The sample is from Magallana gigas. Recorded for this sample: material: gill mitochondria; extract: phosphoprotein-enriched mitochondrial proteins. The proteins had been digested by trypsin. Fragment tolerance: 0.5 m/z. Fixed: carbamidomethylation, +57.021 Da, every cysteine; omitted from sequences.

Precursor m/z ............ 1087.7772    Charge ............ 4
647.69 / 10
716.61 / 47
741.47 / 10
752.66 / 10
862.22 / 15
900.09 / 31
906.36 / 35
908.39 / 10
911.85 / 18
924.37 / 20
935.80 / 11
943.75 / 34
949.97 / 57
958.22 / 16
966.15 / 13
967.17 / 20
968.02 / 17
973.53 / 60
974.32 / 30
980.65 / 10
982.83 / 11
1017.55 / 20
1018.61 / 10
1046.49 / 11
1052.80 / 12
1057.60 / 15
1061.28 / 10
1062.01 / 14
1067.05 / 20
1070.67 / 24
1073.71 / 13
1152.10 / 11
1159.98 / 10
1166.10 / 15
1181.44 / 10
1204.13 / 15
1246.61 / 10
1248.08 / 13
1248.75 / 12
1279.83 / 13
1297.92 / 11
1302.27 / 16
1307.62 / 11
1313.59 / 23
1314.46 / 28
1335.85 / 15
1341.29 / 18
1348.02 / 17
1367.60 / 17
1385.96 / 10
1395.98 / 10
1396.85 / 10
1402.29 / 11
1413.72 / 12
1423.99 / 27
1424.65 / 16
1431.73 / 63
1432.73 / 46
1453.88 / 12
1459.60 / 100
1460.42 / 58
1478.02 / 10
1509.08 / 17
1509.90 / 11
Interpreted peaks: b26++ (1459.60), y12 (1431.73), b26+++ (973.53), y12++ (716.61), y12 isotope (1432.73), b25++ (1423.99), y8 (1017.55), y17++ (966.15), y12-H2O (1413.72), y8 isotope (1018.61), y6 (741.47)
Candidate: FGAFCLEAQHYPDSPNKPNFPTTLLAPSETYLQTTTYK (confidence 0.90)
Modifications: only the fixed ones; Calculated mass: 4347.0834 Da; Intensity explained: 31%; Cleavages seen: 5 of 37; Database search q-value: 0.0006; Residues the ladder does not order: F1-P21, T22-L25, P27-T30, Y31-L32, Q33-K38